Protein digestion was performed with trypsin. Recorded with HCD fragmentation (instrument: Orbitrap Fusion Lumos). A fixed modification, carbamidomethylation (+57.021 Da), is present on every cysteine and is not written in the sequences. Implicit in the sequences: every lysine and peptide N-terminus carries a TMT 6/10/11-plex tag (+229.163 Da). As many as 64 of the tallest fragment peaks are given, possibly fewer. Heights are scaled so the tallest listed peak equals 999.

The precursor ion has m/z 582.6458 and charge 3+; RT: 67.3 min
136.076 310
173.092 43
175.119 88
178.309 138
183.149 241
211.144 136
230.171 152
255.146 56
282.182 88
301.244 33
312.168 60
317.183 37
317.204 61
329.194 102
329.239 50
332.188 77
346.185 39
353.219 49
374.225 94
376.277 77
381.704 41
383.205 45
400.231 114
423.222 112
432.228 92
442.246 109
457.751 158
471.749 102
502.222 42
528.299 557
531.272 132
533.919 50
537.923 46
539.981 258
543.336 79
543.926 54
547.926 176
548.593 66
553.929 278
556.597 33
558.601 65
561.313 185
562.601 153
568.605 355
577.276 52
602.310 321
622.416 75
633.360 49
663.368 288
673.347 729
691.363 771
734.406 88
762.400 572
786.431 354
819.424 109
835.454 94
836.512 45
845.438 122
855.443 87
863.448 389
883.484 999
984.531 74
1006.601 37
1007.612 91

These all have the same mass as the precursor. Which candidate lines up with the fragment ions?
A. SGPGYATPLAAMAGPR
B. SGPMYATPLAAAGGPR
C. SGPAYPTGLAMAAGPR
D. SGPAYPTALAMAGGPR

A, i.e. SGPGYATPLAAMAGPR. Matched b and y ions per candidate: 16 for A, 6 for B, 8 for C and 4 for D.

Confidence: 99%
Interpreted peaks: 175.119 = y1 +R; 329.194 = y3 +GP; 400.231 = y4 +A; 531.272 = y5 +M; 602.310 = y6 +A; 673.347 = y7 +A; 786.431 = y8 +L; 883.484 = y9 +P; 442.246 = y9 2+; 984.531 = y10 +T; 317.204 = b1 +S; 374.225 = b2 +G; 528.299 = b4 +PG; 691.363 = b5 +Y; 762.400 = b6 +A; 863.448 = b7 +T; 255.146 = y2-NH3; 312.168 = y3-NH3; 383.205 = y4-NH3; 845.438 = b7-H2O; 663.368 = a5; 734.406 = a6; 835.454 = a7; 173.092 = int(AT); 183.149 = int(PL-CO); 211.144 = int(PL); 282.182 = int(PLA); 353.219 = int(PLAA); 136.076 = Y immonium; 230.171 = intact tag